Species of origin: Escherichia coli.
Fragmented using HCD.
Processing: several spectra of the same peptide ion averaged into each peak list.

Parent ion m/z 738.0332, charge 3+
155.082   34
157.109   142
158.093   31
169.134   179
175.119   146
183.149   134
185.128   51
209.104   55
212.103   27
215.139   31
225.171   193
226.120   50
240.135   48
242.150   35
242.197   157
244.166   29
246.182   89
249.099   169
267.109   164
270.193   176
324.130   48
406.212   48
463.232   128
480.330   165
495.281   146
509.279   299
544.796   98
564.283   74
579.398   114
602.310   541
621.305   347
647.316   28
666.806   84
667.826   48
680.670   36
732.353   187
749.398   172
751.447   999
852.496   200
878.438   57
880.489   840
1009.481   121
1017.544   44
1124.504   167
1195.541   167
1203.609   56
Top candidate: RIPIVGDEHADMEKGTGC[Carbamidomethyl]VK (firm)
Modified residues: carbamidomethylation on C18
Calculated mass: 2211.0776 Da
Backbone bonds with an ion: 15 of 19
Residues whose order the peaks leave open: R1-I2, P3-I4, G6-D7, V19-K20
Annotation: {"246.182": "y2", "406.212": "y3", "463.232": "y4", "564.283": "y5", "621.305": "y6", "749.398": "y7", "878.438": "y8", "1009.481": "y9", "1124.504": "y10", "1195.541": "y11", "666.806": "y12^2", "270.193": "b2", "480.330": "b4", "579.398": "b5", "751.447": "b7", "880.489": "b8", "1017.544": "b9", "509.279": "b9^2", "544.796": "b10^2", "1203.609": "b11", "602.310": "b11^2", "667.826": "b12^2", "732.353": "b13^2", "175.119": "b3-H2O^2", "242.197": "a2", "852.496": "a8", "209.104": "HA internal", "249.099": "EH-H2O internal", "267.109": "EH internal", "324.130": "HAD internal"}